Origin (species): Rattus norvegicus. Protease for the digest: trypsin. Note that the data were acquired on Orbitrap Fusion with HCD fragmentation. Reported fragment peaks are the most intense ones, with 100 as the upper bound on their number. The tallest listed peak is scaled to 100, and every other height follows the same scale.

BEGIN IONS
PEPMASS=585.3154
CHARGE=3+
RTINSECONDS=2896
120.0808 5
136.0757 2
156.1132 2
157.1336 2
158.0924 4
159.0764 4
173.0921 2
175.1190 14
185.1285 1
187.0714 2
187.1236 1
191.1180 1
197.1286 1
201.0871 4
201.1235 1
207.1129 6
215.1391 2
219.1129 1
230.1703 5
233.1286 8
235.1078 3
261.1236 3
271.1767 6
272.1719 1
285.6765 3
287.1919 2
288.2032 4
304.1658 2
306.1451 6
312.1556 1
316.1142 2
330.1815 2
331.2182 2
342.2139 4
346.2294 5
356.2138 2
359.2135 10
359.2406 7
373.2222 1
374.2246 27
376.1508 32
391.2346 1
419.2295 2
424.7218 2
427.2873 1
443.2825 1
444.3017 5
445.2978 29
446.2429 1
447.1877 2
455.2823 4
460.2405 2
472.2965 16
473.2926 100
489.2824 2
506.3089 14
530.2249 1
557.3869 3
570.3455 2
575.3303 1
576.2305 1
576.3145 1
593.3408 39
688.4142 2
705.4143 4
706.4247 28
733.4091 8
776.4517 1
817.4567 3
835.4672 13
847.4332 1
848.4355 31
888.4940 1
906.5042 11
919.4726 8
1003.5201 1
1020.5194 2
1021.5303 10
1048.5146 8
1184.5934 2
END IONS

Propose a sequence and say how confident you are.
(+229.16)-GSVPYDAELSFALR (confidence 0.99)

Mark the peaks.
120.0808 -> immonium F, 136.0757 -> immonium Y, 157.1336 -> int AL-CO, 158.0924 -> y(1)-NH3, 159.0764 -> int DA-CO, 173.0921 -> int AE-CO, 175.1190 -> y(1), 185.1285 -> int AL, 187.0714 -> int DA, 191.1180 -> int FA-CO, 197.1286 -> int VP, 201.0871 -> int AE, 201.1235 -> int LS, 207.1129 -> int SF-CO, 219.1129 -> int FA, 230.1703 -> intact tag, 233.1286 -> int PY-CO, 235.1078 -> int SF, 261.1236 -> int PY, 271.1767 -> y(2)-NH3, 287.1919 -> b(1), 288.2032 -> y(2), 306.1451 -> int SFA, 316.1142 -> int DAE, 342.2139 -> y(3)-NH3, 346.2294 -> a(2), 356.2138 -> b(2)-H2O, 359.2406 -> y(3), 374.2246 -> b(2), 376.1508 -> int PYD, 419.2295 -> int LSFA, 445.2978 -> a(3), 447.1877 -> int PYDA, 455.2823 -> b(3)-H2O, 473.2926 -> b(3), 489.2824 -> y(4)-NH3, 506.3089 -> y(4), 570.3455 -> b(4), 575.3303 -> y(5)-H2O, 576.2305 -> int PYDAE, 576.3145 -> y(5)-NH3, 593.3408 -> y(5), 688.4142 -> y(6)-H2O, 705.4143 -> a(5), 706.4247 -> y(6), 733.4091 -> b(5), 817.4567 -> y(7)-H2O, 835.4672 -> y(7), 848.4355 -> b(6), 888.4940 -> y(8)-H2O, 906.5042 -> y(8), 919.4726 -> b(7), 1003.5201 -> y(9)-H2O, 1020.5194 -> a(8), 1021.5303 -> y(9), 1048.5146 -> b(8), 1184.5934 -> y(10)